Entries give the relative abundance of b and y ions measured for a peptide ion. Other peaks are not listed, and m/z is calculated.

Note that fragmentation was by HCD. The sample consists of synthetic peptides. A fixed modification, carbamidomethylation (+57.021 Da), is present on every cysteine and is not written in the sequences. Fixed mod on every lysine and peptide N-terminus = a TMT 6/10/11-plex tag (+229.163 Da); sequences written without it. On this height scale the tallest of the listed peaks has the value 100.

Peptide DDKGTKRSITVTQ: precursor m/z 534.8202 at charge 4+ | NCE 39
147.076 100 y1
248.124 55 y2
345.197 26 b1
409.245 9 b3²⁺
444.941 17 b6³⁺
460.224 47 b2
496.975 7 b7³⁺
525.986 7 b8³⁺
559.686 18 y11³⁺
563.680 9 b9³⁺
597.363 65 b10³⁺
598.028 44 y12³⁺
630.386 38 b11³⁺
660.396 85 y10²⁺
664.068 18 b12³⁺
817.482 8 b3
895.541 8 b10²⁺
896.538 5 y12²⁺

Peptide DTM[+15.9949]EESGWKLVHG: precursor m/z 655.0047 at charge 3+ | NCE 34
213.098 100 y2
312.167 10 y3
345.197 24 b1
391.758 1 y5²⁺
425.251 4 y4
446.245 6 b2
484.798 2 y6²⁺
513.308 3 y7²⁺
556.824 3 y8²⁺
593.280 8 b3
621.346 2 y9²⁺
722.323 9 b4
769.882 32 b9²⁺
782.509 4 y5
826.424 27 b10²⁺
851.365 5 b5
875.958 18 b11²⁺
938.397 2 b6
995.419 6 b7
1025.609 2 y7

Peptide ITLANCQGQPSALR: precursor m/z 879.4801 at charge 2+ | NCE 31
175.119 46 y1
288.203 4 y2
343.254 100 b1
359.240 7 y3
444.302 45 b2
543.325 46 y5
557.386 55 b3
628.423 40 b4
671.383 11 y6
728.405 18 y7
742.466 20 b5
856.464 16 y8
902.497 10 b6
1016.494 19 y9
1030.555 21 b7
1087.577 15 b8
1130.537 34 y10
1201.574 60 y11
1215.635 59 b9
1314.658 31 y12
1399.720 9 b11
1415.706 81 y13
1583.841 12 b13

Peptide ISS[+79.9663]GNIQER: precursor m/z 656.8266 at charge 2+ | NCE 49
175.119 100 y1
304.162 13 y2
343.254 49 b1
430.286 13 b2
432.220 10 y3
545.304 7 y4
659.347 3 y5
716.369 7 y6
768.349 4 b5

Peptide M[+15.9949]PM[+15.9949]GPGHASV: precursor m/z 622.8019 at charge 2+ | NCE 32
205.118 3 y2
377.206 11 b1
413.214 8 y4
485.228 100 b7²⁺
520.746 49 b8²⁺
564.262 38 b9²⁺
567.289 7 y6
621.294 5 b3
624.310 7 y7
678.315 9 b4
832.389 13 b6
868.398 9 y9

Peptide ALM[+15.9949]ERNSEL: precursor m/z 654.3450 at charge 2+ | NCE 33
132.102 10 y1
261.145 4 y2
301.207 53 b1
348.177 3 y3
414.291 41 b2
423.739 34 b5²⁺
480.760 15 b6²⁺
524.276 19 b7²⁺
561.327 17 b3
588.798 100 b8²⁺
618.321 52 y5
690.369 26 b4
747.363 12 y6
894.399 9 y7
1007.483 11 y8

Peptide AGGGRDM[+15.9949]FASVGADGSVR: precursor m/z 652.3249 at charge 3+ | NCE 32
120.081 7 imm. F
175.119 33 y1
314.690 7 b5²⁺
372.204 20 b6²⁺
418.241 100 y4
554.774 7 b9²⁺
647.824 7 b11²⁺
661.326 27 y7
711.854 7 b13²⁺
760.395 13 y8
769.367 73 b14²⁺
827.884 13 y17²⁺
841.394 13 b16²⁺
847.427 20 y9
918.464 13 y10
1065.532 7 y11

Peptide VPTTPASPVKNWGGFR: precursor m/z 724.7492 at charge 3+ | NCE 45
175.119 32 y1
322.187 3 y2
329.239 100 b1
379.209 4 y3
426.291 4 b2
436.230 14 y4
527.339 14 b3
547.309 2 y7²⁺
622.310 13 y5
628.387 21 b4
645.369 10 y9²⁺
688.885 5 y10²⁺
724.404 4 y11²⁺
725.440 3 b5
736.353 12 y6
772.930 11 y12²⁺
796.477 2 b6
823.454 1 y13²⁺
883.509 3 b7
922.504 2 y15²⁺
1093.610 4 y7
1192.679 2 y8
1289.732 10 y9
1376.764 4 y10
1447.801 4 y11
1544.854 8 y12
1645.901 1 y13

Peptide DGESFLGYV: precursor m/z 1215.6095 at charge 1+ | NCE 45
281.150 1 y2
345.197 63 b1
402.219 34 b2
531.261 100 b3
618.293 61 b4
765.362 13 b5
878.446 2 b6
935.467 1 b7

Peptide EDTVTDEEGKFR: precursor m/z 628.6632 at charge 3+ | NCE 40
175.119 58 y1
322.187 10 y2
340.226 2 y3²⁺
359.213 39 b1
368.737 49 y4²⁺
433.258 35 y5²⁺
474.240 75 b2
497.780 100 y6²⁺
555.293 4 y7²⁺
575.287 63 b3
605.817 8 y8²⁺
655.351 9 y9²⁺
674.356 30 b4
705.875 20 y10²⁺
736.467 10 y4
763.388 10 y11²⁺
775.404 9 b5
781.901 4 b10²⁺
855.435 10 b11²⁺
890.430 41 b6
994.552 8 y6
1019.473 6 b7
1109.579 4 y7
1148.516 3 b8
1205.537 2 b9
1210.627 10 y8
1309.695 1 y9

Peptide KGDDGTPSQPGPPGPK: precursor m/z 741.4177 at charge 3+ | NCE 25
314.205 1 y4²⁺
362.731 40 y5²⁺
380.242 9 b3²⁺
391.242 3 y6²⁺
437.755 21 b4²⁺
439.768 82 y7²⁺
473.328 5 y2
503.798 5 y8²⁺
516.790 8 b6²⁺
530.350 3 y3
595.840 16 y10²⁺
608.832 5 b8²⁺
627.403 13 y4
672.862 100 b9²⁺
721.388 7 b10²⁺
724.456 17 y5
749.899 26 b11²⁺
759.477 1 b3
781.477 9 y6
798.425 6 b12²⁺
874.503 3 b4
875.462 4 b14²⁺
878.530 57 y7
1032.573 15 b6
1093.620 1 y9
1190.673 3 y10
1216.657 3 b8
1344.716 32 b9
1348.742 5 y12
1463.769 2 y13
1498.790 7 b11

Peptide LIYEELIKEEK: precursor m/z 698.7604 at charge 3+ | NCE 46
343.254 100 b1
376.276 33 y1
456.338 51 b2
496.313 6 y4²⁺
505.318 23 y2
552.855 3 y5²⁺
609.397 3 y6²⁺
619.402 23 b3
634.361 26 y3
673.918 4 y7²⁺
730.960 1 b8²⁺
738.440 1 y8²⁺
748.444 33 b4
795.481 2 b9²⁺
819.971 3 y9²⁺
876.513 5 y10²⁺
877.487 49 b5
990.571 25 b6
1103.655 8 b7
1217.787 1 y6
1475.872 1 y8

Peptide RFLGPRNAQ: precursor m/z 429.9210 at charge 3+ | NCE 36
193.639 51 b1²⁺
267.173 15 b2²⁺
293.159 22 y5²⁺
323.716 5 b3²⁺
352.226 56 b4²⁺
386.271 11 b1
400.753 22 b5²⁺
451.746 7 y8²⁺
488.258 79 y4
585.310 74 y5
642.332 100 y6
646.424 5 b3
703.445 14 b4
755.416 32 y7
902.484 30 y8